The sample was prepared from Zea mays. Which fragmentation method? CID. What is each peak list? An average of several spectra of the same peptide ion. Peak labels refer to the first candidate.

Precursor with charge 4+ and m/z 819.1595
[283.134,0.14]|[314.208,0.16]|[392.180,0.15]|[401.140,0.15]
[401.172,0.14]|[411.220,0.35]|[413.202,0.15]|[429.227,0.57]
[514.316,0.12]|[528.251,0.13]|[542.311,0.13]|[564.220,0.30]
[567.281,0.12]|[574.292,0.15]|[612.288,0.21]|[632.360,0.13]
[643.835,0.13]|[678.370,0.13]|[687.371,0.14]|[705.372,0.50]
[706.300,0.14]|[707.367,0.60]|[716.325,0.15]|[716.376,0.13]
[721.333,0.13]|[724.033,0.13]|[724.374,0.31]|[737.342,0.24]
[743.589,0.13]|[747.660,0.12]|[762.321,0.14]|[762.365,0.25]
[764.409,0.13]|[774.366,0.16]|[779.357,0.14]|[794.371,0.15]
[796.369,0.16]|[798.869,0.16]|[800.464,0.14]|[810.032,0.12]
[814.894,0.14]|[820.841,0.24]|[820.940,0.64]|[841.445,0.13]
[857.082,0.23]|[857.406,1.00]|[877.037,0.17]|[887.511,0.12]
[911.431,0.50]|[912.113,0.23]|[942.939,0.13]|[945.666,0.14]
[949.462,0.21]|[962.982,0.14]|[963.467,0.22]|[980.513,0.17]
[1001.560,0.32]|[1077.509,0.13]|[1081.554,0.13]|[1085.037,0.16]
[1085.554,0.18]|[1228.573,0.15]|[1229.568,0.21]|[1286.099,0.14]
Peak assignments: y8 at 887.51; y17^2+ at 962.98; y19^2+ +PF at 1085.04; y22^2+ +GDD at 1228.57; y23^3+ +I at 857.08; y24^3+ +Y at 911.43; b3 +SLL at 314.21; b4 +D at 429.23; b5 +L at 542.31; b6 +Y at 705.37; b21^3+ at 796.37; y5-NH3 at 514.32; b4-H2O at 411.22; b6-H2O at 687.37; b7-H2O at 800.46; p-NH3^4+ at 814.89; internal DLY at 392.18; y19^2+ iso1 at 1085.55
Best match: SLLDLYIGDDPFDENAKDDIHENIASILK
Estimated probability: 0.90
Mods: none
Chemical formula: C145H225N35O51
Theoretical neutral mass: 3272.6089 Da
Share of listed intensity explained: 30%
Residues whose order the peaks leave open: S1-L3, G8-D10, P11-F12, D13-H21, E22-K29